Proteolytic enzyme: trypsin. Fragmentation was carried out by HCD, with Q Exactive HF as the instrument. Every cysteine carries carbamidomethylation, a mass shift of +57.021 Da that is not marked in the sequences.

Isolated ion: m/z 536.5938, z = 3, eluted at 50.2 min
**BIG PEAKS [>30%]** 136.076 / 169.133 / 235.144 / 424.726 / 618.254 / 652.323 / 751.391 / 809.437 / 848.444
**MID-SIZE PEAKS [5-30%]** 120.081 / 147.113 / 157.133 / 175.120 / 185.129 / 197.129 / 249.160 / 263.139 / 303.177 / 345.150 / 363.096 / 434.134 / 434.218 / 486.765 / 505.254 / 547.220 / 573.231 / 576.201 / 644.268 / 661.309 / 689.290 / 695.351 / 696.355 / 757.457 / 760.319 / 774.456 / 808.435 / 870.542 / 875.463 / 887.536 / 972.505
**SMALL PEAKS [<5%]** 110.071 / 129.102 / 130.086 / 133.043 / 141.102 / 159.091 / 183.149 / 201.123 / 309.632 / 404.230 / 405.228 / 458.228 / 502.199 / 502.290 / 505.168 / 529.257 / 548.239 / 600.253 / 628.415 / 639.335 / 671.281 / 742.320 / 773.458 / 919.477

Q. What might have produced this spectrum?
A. CSDLAAAAPVFACVR (very high)

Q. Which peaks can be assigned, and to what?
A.
* 120.081 = imm F
* 133.043 = a1
* 157.133 = int. LA-CO
* 169.133 = int. PV-CO
* 175.120 = y1
* 185.129 = int. LA
* 197.129 = int. PV
* 363.096 = b3
* 424.726 = y7^2
* 434.218 = y3
* 505.254 = y4
* 547.220 = b5
* 618.254 = b6
* 652.323 = y5
* 671.281 = b7-H2O
* 689.290 = b7
* 742.320 = b8-H2O
* 751.391 = y6
* 848.444 = y7
* 919.477 = y8

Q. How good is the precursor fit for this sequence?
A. That is an error of 0.0 ppm, since the calculated m/z is 536.5938.

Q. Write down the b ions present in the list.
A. b3, b5, b6 and b7.

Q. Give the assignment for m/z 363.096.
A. The annotation at m/z 363.096 is b3, which stands for the first 3 residues (CSD), charge 1+.

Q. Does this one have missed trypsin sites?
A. No.